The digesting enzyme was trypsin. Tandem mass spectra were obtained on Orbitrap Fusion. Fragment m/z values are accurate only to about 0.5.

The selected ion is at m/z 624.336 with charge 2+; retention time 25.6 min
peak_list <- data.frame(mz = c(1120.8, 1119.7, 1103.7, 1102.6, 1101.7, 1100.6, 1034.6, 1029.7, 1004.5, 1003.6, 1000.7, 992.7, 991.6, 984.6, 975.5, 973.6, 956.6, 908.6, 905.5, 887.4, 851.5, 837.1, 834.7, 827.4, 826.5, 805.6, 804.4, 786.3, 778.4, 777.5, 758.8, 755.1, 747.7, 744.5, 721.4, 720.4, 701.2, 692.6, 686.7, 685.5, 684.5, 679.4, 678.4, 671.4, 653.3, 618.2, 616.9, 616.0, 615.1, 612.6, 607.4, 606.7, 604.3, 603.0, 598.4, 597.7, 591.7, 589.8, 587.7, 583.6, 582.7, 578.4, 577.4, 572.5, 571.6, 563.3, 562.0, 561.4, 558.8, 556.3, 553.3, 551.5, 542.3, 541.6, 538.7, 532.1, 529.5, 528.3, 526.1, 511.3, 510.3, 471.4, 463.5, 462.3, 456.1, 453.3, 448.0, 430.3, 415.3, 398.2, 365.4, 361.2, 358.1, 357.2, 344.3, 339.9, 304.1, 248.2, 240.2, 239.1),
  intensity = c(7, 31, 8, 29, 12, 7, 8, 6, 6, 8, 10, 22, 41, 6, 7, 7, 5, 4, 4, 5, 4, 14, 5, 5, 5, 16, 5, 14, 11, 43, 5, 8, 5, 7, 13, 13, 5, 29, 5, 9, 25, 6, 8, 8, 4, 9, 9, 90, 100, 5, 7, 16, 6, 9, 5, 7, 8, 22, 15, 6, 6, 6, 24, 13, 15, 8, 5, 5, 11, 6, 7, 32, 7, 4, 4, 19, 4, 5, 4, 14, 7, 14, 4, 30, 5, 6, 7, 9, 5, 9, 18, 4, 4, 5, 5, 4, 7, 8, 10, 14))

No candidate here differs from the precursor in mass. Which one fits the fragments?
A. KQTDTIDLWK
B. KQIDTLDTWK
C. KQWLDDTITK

Answer: C

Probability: 0.99
Fragment annotation:
- 615.1: parent-18^2
- 991.6: y8
- 551.5: b9^2 or y9-18^2
- 1119.7: y9
- 462.3: y4
- 1102.6: y9-17
- 692.6: y6
- 577.4: y5
- 992.7: y8 M+1
- 805.6: y7
- 786.3: b6
- 239.1: b2-18
- 1101.7: b9
- 1000.7: b8
- 248.2: y2
- 1103.7: y9-17 M+1
- 671.4: b5
- 1120.8: y9 M+1
- 973.6: y8-18
- 578.4: y5 M+1
- 556.3: b4
- 887.4: b7
- 528.3: a4
- 344.3: y3-17
- 415.3: a3
- 361.2: y3
- 463.5: y4 M+1